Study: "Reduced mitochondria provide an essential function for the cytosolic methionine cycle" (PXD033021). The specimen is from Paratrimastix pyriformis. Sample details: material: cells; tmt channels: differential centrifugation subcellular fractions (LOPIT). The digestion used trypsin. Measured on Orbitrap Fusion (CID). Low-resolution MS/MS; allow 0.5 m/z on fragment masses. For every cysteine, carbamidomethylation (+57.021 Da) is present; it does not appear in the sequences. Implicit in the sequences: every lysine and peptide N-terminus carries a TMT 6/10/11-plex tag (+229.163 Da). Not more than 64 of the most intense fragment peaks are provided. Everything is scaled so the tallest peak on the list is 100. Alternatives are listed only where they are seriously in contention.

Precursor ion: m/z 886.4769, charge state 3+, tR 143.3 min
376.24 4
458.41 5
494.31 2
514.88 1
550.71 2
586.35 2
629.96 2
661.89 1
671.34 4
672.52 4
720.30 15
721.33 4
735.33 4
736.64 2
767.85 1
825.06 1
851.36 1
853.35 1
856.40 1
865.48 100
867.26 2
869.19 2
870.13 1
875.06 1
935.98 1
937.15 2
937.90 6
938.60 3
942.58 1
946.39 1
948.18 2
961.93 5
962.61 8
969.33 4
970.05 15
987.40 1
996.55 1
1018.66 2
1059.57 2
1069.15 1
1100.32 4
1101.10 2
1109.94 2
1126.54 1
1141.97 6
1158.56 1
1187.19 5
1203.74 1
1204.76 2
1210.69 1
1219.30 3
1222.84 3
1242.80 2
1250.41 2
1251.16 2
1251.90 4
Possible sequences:
1) LDFDPELFEMVKPM[Oxidation]DK	medium, 65%
2) LDFDPELFEM[Oxidation]VKPMDK	very low, 30%
The doubt is over which residue is modified.
Protein: Mitochondrial import receptor subunit TOM34 (PAPYR_3291, A0ABQ8UN85); Precursor neutral mass: 2656.409 Da
Peaks accounted for under the best match: {"y1+": 376.24, "b2+": 458.41, "b4+": 720.30, "b4+ isotope": 721.33, "y4+": 735.33, "b12++": 961.93}